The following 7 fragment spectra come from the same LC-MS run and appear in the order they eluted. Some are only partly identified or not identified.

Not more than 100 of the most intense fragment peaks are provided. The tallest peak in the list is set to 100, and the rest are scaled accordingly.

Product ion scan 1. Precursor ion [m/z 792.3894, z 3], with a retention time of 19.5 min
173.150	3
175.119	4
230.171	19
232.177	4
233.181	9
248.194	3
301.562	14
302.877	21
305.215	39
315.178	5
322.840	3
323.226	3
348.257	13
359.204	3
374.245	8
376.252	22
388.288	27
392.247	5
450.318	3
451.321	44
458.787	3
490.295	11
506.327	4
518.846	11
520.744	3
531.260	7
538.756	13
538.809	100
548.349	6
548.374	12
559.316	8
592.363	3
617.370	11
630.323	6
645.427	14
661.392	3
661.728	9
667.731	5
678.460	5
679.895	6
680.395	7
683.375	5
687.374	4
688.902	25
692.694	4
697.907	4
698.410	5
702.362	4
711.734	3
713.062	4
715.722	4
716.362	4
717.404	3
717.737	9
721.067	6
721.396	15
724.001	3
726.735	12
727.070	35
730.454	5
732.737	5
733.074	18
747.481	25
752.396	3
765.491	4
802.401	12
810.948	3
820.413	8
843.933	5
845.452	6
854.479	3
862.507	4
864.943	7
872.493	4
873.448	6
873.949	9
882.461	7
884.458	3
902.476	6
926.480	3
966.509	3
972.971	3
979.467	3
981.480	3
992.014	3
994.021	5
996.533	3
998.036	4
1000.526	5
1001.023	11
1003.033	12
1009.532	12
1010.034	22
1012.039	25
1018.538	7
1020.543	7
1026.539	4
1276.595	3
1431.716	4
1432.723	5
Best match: [TMTpro]-ANS[Phospho]QDSLASRDS[Phospho]ARK[TMTpro] picked at isotope +1
Confidence in the match: fairly confident, 90%
Elemental formula: C78[13C]14H160N26[15N]4O38P2
Cleavages seen: 5 of 14
Residues the ladder does not order: S3-D11, A13-R14
Interpreted peaks: y1+ = 451.321, tag ion = 305.215, y4-H3PO4+ = 747.481, y10-H3PO4++ = 688.902, b1+ = 376.252, a1+ = 348.257, b5-H3PO4+ = 802.401, b2+ = 490.295, b3-H3PO4+ = 559.316, y4-H3PO4++ = 374.245, y4+ = 845.452, b11-H3PO4+ 13C = 1432.723, y3+ = 678.460, internal-ASR = 315.178, b11-H3PO4++ = 716.362, y5-H3PO4+ = 862.507, b4-H3PO4+ = 687.374, b11-H3PO4+ = 1431.716

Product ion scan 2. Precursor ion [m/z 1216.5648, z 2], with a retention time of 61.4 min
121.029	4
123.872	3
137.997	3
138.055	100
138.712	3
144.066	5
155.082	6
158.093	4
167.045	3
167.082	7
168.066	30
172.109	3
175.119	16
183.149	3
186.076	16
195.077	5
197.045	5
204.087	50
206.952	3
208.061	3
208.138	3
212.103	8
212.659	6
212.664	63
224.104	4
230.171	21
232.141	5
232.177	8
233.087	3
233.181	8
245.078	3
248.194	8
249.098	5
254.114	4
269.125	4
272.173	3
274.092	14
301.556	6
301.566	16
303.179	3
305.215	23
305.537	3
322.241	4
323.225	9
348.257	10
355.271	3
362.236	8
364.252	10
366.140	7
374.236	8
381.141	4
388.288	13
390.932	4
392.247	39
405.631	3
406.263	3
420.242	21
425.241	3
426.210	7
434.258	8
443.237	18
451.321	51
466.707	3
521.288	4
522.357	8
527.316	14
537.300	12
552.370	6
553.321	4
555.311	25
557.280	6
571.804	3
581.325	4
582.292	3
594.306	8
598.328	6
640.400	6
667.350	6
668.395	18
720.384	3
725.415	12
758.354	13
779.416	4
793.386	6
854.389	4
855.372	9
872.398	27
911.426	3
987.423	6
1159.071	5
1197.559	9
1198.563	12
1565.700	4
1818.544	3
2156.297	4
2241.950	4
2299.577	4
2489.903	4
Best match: [TMTpro]-SYLGPGSTS[Phospho]PLDNSNNPNGR picked at isotope +1
Confidence in the match: tentative, 45%
Alternatives: [TMTpro]-SYLGPGS[Phospho]TSPLDNSNNPNGR picked at isotope +1, doubtful, 30%; [TMTpro]-SYLGPGST[Phospho]SPLDNSNNPNGR picked at isotope +1, doubtful, 20%
Too few site-determining ions to place the modification firmly.
Interpreted peaks, assuming the first: b1+ = 392.247, y8+ = 872.398, b2+ = 555.311, tag ion = 305.215, b3+ = 668.395, y4+ = 443.237, y1+ = 175.119, a2+ = 527.316, y7+ = 758.354, y11+ 13C = 1198.563, b4+ = 725.415, b2-H2O+ = 537.300, a1+ = 364.252, y11+ = 1197.559, y8-NH3+ = 855.372, internal-GPG = 212.103, y4-NH3+ = 426.210, y9+ = 987.423, y5+ = 557.280, a3+ = 640.400, y2+ = 232.141, y8-H2O+ = 854.389, y1-NH3+ = 158.093, internal-PNG = 269.125

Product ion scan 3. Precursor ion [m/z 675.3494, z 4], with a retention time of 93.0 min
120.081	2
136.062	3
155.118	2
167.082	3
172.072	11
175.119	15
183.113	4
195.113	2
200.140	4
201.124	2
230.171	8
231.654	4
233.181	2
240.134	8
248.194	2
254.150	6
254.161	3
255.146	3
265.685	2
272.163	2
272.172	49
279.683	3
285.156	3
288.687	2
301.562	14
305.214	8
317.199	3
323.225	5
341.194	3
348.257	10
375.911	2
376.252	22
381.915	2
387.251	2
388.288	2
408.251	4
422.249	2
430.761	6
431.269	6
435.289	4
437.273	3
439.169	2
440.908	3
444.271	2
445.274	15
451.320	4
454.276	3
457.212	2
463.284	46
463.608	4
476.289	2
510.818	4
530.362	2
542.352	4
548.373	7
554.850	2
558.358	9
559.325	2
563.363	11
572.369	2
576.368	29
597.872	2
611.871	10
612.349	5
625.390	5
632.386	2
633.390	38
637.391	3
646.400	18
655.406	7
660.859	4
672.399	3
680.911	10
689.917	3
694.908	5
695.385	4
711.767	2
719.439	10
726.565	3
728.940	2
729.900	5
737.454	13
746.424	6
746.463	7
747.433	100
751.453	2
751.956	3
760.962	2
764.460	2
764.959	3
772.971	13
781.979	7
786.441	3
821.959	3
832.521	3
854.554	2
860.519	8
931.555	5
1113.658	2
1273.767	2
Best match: [TMTpro]-ASIGNIALS[Phospho]PS[Phospho]PVRK[TMTpro]S[Phospho]PR
Confidence in the match: fairly confident, 95%
Elemental formula: C96[13C]14H193N28[15N]4O39P3
Cleavages seen: 11 of 17
Residues the ladder does not order: L8-S11, P12-K15
Interpreted peaks: b5+ = 747.433, y2+ = 272.172, b2+ = 463.284, b4+ = 633.390, b3+ = 576.368, b1+ = 376.252, y1+ = 175.119, b2-H2O+ = 445.274, y7-H3PO4++ = 563.363, internal-GN = 172.072, a5+ = 719.439, a1+ = 348.257, b3-H2O+ = 558.358, b6+ = 860.519, tag ion = 305.214, a3+ = 548.373, y7++ = 612.349, b7+ = 931.555, a2+ = 435.289, y9-H3PO4++ = 695.385, internal-SI-H2O = 183.113, y3-H3PO4+ = 341.194, y2-H2O+ = 254.161, a6+ = 832.521, y2-NH3+ = 255.146, internal-IGN = 285.156, internal-SI = 201.124, y4-H3PO4++ = 387.251, b9-H3PO4+ = 1113.658, y3+ = 439.169

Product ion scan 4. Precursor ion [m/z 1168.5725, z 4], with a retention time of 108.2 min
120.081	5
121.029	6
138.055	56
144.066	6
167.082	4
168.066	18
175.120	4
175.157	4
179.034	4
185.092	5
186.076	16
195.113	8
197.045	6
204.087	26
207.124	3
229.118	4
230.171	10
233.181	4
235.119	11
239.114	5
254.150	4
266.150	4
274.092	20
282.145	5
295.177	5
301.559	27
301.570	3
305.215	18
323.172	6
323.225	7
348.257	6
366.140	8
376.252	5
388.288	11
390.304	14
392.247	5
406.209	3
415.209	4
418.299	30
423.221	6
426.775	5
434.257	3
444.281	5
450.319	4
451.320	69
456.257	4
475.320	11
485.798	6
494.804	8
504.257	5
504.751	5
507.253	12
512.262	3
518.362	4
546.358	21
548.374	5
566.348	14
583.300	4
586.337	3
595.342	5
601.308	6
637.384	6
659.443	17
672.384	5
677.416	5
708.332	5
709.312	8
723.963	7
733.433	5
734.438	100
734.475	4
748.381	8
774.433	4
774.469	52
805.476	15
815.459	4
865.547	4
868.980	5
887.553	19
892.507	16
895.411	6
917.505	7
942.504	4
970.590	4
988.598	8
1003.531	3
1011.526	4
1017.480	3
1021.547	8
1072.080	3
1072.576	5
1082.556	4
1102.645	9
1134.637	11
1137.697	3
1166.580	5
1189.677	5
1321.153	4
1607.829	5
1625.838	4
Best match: [TMTpro]-IGALDLTNSSSSSS[Phospho]PTTTTHSPAAS[Phospho]PPPHTAVLESAPADK[TMTpro] picked at isotope +2
Confidence in the match: doubtful, 20%
Alternatives: [TMTpro]-IGALDLTNSSSSSSPTTTTHS[Phospho]PAAS[Phospho]PPPHTAVLESAPADK[TMTpro] picked at isotope +2, doubtful, 15%; [TMTpro]-IGALDLTNSSSSSS[Phospho]PTTTTHS[Phospho]PAASPPPHTAVLESAPADK[TMTpro] picked at isotope +2, doubtful, 5%
Too few site-determining ions to place the modification firmly.
Interpreted peaks, assuming the first: y4+ = 734.438, y1+ = 451.320, b5+ = 774.469, b1+ = 418.299, b3+ = 546.358, b6+ = 887.553, tag ion = 305.215, b4+ = 659.443, y6+ = 892.507, y5+ = 805.476, y2+ = 566.348, a1+ = 390.304, internal-PH = 235.119, y8+ = 1134.637, b2+ = 475.320, b8+ = 1102.645, b7+ = 988.598, y7+ = 1021.547, internal-PP = 195.113, y15++ = 917.505, internal-PPPHTA = 601.308, y3+ = 637.384, internal-SP = 185.092, b21-H3PO4++ = 1166.580, y14++ = 868.980, internal-PPHTA = 504.257, b9+ = 1189.677, internal-TH = 239.114, internal-SP-H2O = 167.082, a3+ = 518.362, b7-H2O+ = 970.590, internal-LD = 229.118, internal-PH-CO = 207.124, y7-H2O+ = 1003.531

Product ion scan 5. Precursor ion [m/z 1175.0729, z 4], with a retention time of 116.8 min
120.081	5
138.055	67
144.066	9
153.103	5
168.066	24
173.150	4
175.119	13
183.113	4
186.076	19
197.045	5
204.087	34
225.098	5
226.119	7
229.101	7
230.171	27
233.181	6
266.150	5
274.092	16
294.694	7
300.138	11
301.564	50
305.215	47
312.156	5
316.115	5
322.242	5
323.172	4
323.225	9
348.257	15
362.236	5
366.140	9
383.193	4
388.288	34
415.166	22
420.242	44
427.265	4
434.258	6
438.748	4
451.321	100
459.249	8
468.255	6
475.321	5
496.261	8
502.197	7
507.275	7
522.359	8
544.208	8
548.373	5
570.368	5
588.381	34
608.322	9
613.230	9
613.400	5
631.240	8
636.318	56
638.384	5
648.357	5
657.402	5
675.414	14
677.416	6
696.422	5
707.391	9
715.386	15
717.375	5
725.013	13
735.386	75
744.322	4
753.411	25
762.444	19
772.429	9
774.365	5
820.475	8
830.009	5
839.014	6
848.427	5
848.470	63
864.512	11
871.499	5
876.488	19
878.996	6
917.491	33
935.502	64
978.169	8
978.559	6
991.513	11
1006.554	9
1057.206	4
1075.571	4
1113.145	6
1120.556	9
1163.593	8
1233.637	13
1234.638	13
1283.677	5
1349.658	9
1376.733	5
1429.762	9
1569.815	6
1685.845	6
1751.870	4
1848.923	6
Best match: [TMTpro]-DSEVLSPMADES[Phospho]LAVSHK[TMTpro]DSLEAS[Phospho]PVLEDNSSHK[TMTpro] picked at isotope +1
Confidence in the match: tentative, 50%
Alternatives: [TMTpro]-DSEVLSPMADESLAVSHK[TMTpro]DS[Phospho]LEAS[Phospho]PVLEDNSSHK[TMTpro] picked at isotope +1, doubtful, 20%; [TMTpro]-DSEVLSPMADESLAVS[Phospho]HK[TMTpro]DSLEAS[Phospho]PVLEDNSSHK[TMTpro] picked at isotope +1, doubtful, 15%; [TMTpro]-DSEVLSPMADES[Phospho]LAVS[Phospho]HK[TMTpro]DSLEASPVLEDNSSHK[TMTpro] picked at isotope +1, doubtful, 5%
Too few site-determining ions to place the modification firmly.
Interpreted peaks, assuming the first: y1+ = 451.321, b4+ = 735.386, b6+ = 935.502, b5+ = 848.470, b3+ = 636.318, tag ion = 305.215, b1+ = 420.242, y2+ = 588.381, b6-H2O+ = 917.491, internal-PMAD = 415.166, y5+ = 876.488, y4+ = 762.444, y10++ = 715.386, y3+ = 675.414, b9+ = 1234.638, y8+ = 1233.637, y6+ = 991.513, internal-PMA = 300.138, a4+ = 707.391, y7+ = 1120.556, internal-SHK[TMTpro]D = 772.429, a3+ = 608.322, b10+ = 1349.658, y10+ = 1429.762, b8+ = 1163.593, a5+ = 820.475, internal-PMADE = 544.208, y6++ = 496.261, internal-PM = 229.101, y2++ = 294.694, b2+ = 507.275, y12-H3PO4+ = 1569.815, b4-H2O+ = 717.375, y3-H2O+ = 657.402, internal-ADE = 316.115, y2-H2O+ = 570.368, internal-SH = 225.098, y5++ = 438.748

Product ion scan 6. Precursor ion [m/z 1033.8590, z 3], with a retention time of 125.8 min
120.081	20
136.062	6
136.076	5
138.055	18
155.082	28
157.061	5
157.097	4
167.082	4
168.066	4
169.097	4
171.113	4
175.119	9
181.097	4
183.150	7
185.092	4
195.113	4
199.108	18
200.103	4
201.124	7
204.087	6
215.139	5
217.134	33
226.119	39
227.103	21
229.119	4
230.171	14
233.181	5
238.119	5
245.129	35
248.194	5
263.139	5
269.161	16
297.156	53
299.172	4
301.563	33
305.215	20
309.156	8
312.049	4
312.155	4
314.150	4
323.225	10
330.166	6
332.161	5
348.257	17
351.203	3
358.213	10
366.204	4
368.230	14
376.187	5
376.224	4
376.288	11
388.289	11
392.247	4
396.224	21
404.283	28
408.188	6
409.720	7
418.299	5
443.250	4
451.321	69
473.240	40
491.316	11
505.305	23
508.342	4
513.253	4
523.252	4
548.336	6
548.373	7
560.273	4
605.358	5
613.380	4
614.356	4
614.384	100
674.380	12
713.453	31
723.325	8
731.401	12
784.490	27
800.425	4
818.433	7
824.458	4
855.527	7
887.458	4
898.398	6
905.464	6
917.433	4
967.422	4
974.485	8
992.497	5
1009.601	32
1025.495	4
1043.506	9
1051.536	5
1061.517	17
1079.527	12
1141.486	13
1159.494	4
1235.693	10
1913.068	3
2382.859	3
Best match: [TMTpro]-VSGGS[Phospho]GSSSSPFLDLTPEPGAAVYK[TMTpro] picked at isotope +1
Confidence in the match: confident, 98%
Elemental formula: C122[13C]14H215N28[15N]4O47P
Cleavages seen: 11 of 24
Residues the ladder does not order: S5-T16, P17-E18, P19-G20
Interpreted peaks: y2+ = 614.384, y1+ = 451.321, internal-PGAA = 297.156, internal-PFLD = 473.240, internal-PGA = 226.119, y7+ = 1009.601, y3+ = 713.453, b1+ = 404.283, y4+ = 784.490, y7++ = 505.305, internal-PGAAV = 396.224, Imm-F = 120.081, tag ion = 305.215, b5-H3PO4+ = 674.380, b10-H3PO4+ = 1079.527, b6-H3PO4+ = 731.401, a1+ = 376.288, b2+ = 491.316, internal-PFL = 358.213, y9+ = 1235.693, y5+ = 855.527, b7-H3PO4+ = 818.433, internal-DLT = 330.166, b8-H3PO4+ = 905.464, b7-H2O+ = 898.398, b3+ = 548.336, internal-FLD = 376.187, internal-SPF = 332.161, Imm-Y = 136.076, b9-H3PO4+ = 992.497, b4+ = 605.358, internal-LDLT = 443.250, internal-PEPGAA = 523.252, b10-H2O+ = 1159.494, internal-GAA = 200.103, internal-GAAV = 299.172, internal-DLT-H2O = 312.155, internal-SPF-H2O = 314.150

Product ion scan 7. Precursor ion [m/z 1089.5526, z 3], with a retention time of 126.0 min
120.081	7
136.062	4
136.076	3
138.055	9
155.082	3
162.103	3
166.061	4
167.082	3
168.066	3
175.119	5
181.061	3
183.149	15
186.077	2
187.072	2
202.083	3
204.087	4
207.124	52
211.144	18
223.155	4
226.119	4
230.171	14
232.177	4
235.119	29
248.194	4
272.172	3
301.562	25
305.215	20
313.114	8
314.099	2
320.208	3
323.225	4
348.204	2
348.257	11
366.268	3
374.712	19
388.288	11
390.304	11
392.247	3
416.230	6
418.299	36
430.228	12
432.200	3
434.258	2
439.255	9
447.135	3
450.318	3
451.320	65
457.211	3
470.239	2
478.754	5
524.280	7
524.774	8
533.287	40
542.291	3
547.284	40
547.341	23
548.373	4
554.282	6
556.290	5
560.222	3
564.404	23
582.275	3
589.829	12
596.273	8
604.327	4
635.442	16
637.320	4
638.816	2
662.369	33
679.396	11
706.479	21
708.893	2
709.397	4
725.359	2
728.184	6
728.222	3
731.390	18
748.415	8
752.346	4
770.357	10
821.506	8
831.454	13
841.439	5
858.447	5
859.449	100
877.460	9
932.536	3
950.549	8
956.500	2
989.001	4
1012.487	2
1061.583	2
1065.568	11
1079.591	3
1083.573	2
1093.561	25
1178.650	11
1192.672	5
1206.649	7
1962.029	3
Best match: [TMTpro]-IEDS[Phospho]QPHIPLIDDTDLEEDAALK[TMTpro] picked at isotope +1
Confidence in the match: confident, 99%
Elemental formula: C127[13C]14H228N29[15N]4O52P
Cleavages seen: 13 of 22
Residues the ladder does not order: S4-H7, P9-D15
Interpreted peaks: b5-H3PO4+ = 859.449, y1+ = 451.320, internal-PH-CO = 207.124, b7-H3PO4++ = 547.284, b1+ = 418.299, b3+ = 662.369, internal-PH = 235.119, b7-H3PO4+ = 1093.561, y2+ = 564.404, b2+ = 547.341, y4+ = 706.479, tag ion = 305.215, internal-IP = 211.144, b4-H3PO4+ = 731.390, y3+ = 635.442, internal-IP-CO = 183.149, a1+ = 390.304, internal-PLID = 439.255, y6+ = 950.549, y5+ = 821.506, b7++ = 596.273, b8-H3PO4+ = 1206.649, internal-PLIDD = 554.282, y8+ = 1192.672, b10-H3PO4++ 13C = 709.397, internal-QP = 226.119, y6-H2O+ = 932.536, y15+ = 1962.029, y7+ = 1079.591, internal-DDTD = 447.135, y7-H2O+ = 1061.583, internal-PHI = 348.204, b10-H3PO4++ = 708.893, b6-H3PO4+ = 956.500, internal-DA = 187.072

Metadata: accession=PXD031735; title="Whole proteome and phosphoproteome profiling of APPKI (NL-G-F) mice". Sampled organism(s): Mus musculus. The sample: material: brain. Proteolysis was carried out with trypsin. The mass spectrometer used was Q Exactive HF, with HCD as the fragmentation method.